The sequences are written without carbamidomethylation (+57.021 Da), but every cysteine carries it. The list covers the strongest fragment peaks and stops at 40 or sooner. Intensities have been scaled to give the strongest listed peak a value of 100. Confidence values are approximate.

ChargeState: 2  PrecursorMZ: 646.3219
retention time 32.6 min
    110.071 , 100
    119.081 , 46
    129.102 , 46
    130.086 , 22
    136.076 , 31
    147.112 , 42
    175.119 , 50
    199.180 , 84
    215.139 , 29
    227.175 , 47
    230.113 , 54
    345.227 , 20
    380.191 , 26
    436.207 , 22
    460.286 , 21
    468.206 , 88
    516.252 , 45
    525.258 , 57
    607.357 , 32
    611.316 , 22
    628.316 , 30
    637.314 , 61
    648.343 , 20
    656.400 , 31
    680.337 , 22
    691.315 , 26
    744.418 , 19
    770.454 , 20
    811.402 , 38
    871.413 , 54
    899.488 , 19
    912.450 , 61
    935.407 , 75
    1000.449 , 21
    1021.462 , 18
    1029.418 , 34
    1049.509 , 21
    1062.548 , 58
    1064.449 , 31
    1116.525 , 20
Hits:
* EIHTYMEQLK (0.99)
Mods: none; Matched intensity: 38%; Bonds covered: 5 of 9; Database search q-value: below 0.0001; Protein's organism: Mus musculus
Fragment matches:
    110.071 , 100 = immonium H
    119.081 , 46 = n/a
    129.102 , 46 = y(1)-H2O
    130.086 , 22 = y(1)-NH3
    136.076 , 31 = immonium Y
    147.112 , 42 = y(1)
    175.119 , 50 = n/a
    199.180 , 84 = n/a
    215.139 , 29 = a(2)
    227.175 , 47 = n/a
    230.113 , 54 = n/a
    345.227 , 20 = n/a
    380.191 , 26 = b(3)
    436.207 , 22 = n/a
    460.286 , 21 = n/a
    468.206 , 88 = n/a
    516.252 , 45 = y(8)-H2O++
    525.258 , 57 = y(8)++
    607.357 , 32 = n/a
    611.316 , 22 = n/a
    628.316 , 30 = n/a
    637.314 , 61 = parent-H2O++
    648.343 , 20 = y(5)
    656.400 , 31 = n/a
    680.337 , 22 = n/a
    691.315 , 26 = n/a
    744.418 , 19 = n/a
    770.454 , 20 = n/a
    811.402 , 38 = y(6)
    871.413 , 54 = n/a
    899.488 , 19 = n/a
    912.450 , 61 = y(7)
    935.407 , 75 = n/a
    1000.449 , 21 = n/a
    1021.462 , 18 = n/a
    1029.418 , 34 = n/a
    1049.509 , 21 = y(8)
    1062.548 , 58 = n/a
    1064.449 , 31 = n/a
    1116.525 , 20 = n/a

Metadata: Organisms in this study: Homo sapiens and Mus musculus. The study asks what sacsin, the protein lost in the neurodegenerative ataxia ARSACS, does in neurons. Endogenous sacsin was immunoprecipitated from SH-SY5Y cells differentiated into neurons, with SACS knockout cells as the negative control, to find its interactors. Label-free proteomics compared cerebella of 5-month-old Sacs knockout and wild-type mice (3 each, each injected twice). Experimental condition: strain: C57BL/6; material: cerebellum; genotype: wild type; extract: whole tissue lysate (8 M urea); method: Orbitrap Exploris 480. Proteins were subjected to digestion with trypsin. Fragmentation: HCD.